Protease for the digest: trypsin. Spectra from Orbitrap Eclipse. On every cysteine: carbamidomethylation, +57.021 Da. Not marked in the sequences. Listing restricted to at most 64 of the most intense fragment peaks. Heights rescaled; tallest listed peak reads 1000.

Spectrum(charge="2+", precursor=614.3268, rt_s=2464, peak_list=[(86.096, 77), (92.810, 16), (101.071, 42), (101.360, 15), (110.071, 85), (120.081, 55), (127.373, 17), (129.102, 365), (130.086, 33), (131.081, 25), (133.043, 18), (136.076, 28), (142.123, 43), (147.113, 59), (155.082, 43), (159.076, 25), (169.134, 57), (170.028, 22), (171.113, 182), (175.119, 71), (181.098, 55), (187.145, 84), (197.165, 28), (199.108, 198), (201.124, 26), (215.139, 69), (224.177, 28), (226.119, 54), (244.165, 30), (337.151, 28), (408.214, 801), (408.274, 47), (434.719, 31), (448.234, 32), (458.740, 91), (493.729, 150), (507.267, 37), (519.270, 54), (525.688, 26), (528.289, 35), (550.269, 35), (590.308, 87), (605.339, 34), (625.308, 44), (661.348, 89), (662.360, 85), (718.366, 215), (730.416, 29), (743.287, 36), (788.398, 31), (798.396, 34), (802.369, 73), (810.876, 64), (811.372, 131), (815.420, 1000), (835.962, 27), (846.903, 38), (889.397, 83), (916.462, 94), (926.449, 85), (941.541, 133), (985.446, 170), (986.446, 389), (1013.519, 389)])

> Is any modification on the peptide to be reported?
No, there is none to report.

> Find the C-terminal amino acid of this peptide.
Arginine, written R.

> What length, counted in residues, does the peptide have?
The peptide is 12 residues long.

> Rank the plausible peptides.
LTPTPGAAALCR
Confidence: 99%
Also possible: none found

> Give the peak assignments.
imm L/I (86.096); imm C(cam) (133.043); int PG (155.082); int TP-CO (171.113); y1 (175.119); int TP-H2O (181.098); a2 (187.145); int TP (199.108); b2 (215.139); int PGA (226.119); y8^2 (408.214); y3 (448.234); y9^2 (458.740); y10^2 (507.267); y4 (519.270); y5 (590.308); y6 (661.348); y7 (718.366); y8-NH3 (798.396); y8 (815.420); y9 (916.462); y10 (1013.519)